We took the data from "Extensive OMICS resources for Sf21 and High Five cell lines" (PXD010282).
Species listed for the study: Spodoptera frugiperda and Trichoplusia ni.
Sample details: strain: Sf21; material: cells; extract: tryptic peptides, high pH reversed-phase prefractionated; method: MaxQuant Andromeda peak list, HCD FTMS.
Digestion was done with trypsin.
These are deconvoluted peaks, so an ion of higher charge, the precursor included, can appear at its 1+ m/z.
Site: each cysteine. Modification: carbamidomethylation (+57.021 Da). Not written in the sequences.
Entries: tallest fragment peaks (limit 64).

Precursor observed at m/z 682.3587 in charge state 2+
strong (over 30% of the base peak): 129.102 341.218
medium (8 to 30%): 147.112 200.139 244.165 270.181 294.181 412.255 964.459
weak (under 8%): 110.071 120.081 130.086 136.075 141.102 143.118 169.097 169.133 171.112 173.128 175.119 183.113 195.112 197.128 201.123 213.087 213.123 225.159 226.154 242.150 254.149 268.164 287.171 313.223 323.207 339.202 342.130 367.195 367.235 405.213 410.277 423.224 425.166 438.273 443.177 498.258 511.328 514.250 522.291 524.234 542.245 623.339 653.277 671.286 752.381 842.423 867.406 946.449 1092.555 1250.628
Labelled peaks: 147.112: y1+ | 294.181: y2+ | 423.224: y3+ | 522.291: y4+ | 623.339: y5+ | 752.381: y6+ | 867.406: y7+ | 964.459: y8+ | 1092.555: y9+ | 1250.628: y11+ | 201.123: b2+ | 842.423: b8+ | 129.102: y1-H2O+ | 130.086: y1-NH3+ | 405.213: y3-H2O+ | 946.449: y8-H2O+ | 183.113: b2-H2O+ | 254.149: b3-H2O+ | 173.128: a2+ | 244.165: a3+ | 287.171: internal SAK | 342.130: internal PDE | 443.177: internal PDET | 542.245: internal PDETV | 671.286: internal PDETVE | 120.081: immonium F
Proposed sequence: ISAKPDETVEFK (99%)
Formula: C61H98N14O21
Calculated mass: 1362.7031 Da
Precursor mass error: -0.2 ppm
Explained intensity: 43%
Neutral mass: 1362.703 Da
Order taken from the database: none